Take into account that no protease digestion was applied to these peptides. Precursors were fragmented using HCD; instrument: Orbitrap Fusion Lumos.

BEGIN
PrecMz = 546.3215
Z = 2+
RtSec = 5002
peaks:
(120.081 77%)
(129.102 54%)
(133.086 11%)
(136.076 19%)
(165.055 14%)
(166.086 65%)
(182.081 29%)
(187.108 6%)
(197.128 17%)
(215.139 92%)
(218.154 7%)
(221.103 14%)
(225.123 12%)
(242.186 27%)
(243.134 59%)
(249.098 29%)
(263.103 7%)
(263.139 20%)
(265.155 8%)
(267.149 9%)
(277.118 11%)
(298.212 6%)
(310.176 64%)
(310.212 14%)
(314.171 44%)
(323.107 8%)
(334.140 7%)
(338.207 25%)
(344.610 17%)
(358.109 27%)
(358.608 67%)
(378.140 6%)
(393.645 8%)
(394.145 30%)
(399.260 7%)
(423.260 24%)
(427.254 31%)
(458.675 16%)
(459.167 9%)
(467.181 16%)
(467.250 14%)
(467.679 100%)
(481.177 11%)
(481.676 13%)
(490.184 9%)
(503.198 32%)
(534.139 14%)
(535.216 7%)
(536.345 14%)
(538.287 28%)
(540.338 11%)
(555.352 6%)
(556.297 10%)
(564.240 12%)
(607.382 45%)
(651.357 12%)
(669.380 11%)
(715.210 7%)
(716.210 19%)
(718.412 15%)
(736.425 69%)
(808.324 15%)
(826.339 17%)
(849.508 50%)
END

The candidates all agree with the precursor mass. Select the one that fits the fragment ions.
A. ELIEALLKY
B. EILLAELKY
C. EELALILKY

ELIEALLKY, labeled A. How many b and y ions does each candidate match? 10 for A, 8 for B and 6 for C.

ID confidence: 99%
Fragment ions: 182.081 is y1, 310.176 is y2, 423.260 is y3, 536.345 is y4, 607.382 is y5, 736.425 is y6, 849.508 is y7, 243.134 is b2, 556.297 is b5, 669.380 is b6, 718.412 is y6-18, 225.123 is b2-18, 338.207 is b3-18, 467.250 is b4-18, 538.287 is b5-18, 215.139 is a2, 298.212 is internal ALL, 314.171 is internal IEA, 427.254 is internal LIEA, 136.076 is imm(Y)